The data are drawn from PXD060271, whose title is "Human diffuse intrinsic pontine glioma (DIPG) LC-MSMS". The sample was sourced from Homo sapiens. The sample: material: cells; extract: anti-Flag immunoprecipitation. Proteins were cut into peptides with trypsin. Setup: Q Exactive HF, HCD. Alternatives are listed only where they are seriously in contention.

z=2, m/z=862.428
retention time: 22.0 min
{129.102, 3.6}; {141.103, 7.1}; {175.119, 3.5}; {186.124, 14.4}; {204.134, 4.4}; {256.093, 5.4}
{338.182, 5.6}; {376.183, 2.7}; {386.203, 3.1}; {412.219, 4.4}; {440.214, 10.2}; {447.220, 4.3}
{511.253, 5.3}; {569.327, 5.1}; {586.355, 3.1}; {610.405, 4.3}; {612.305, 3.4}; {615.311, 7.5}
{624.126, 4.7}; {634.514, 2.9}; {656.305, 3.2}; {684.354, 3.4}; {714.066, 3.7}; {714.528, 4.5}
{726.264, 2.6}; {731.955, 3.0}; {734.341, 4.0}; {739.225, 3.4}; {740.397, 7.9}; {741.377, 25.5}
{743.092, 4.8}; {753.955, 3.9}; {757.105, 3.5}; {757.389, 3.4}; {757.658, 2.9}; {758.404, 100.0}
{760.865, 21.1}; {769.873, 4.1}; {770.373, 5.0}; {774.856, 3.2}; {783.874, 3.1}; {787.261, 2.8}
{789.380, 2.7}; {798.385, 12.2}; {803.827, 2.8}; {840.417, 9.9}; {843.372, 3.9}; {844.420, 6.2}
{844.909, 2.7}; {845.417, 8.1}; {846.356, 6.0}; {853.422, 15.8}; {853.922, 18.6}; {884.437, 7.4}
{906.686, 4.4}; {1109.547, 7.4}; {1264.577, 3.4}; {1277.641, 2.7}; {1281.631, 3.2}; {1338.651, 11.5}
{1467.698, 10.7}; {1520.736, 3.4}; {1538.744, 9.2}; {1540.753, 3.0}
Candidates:
#1 (cam)-KAEGGGGGGRPGAPAAGDGK	0.45
#2 K(cam)AEGGGGGGRPGAPAAGDGK	0.40
The doubt is over which residue is modified.
Source protein: Heterogeneous nuclear ribonucleoprotein U (HNRNPU, Q00839)
Position in protein: 215-234
Measured neutral mass: 1722.841 Da
Annotation, taking the likeliest candidate:
129.102 → y1-H2O
186.124 → b1
204.134 → y2
376.183 → y4
386.203 → b3
447.220 → y5
615.311 → y7
760.865 → b18^2
769.873 → y19^2
770.373 → y19^2 13C
789.380 → b19^2
840.417 → y10
853.422 → precursor-H2O^2
853.922 → precursor-NH3^2
884.437 → b10
1109.547 → b13
1277.641 → b15
1281.631 → y16
1338.651 → y17
1467.698 → y18
1520.736 → b18
1538.744 → y19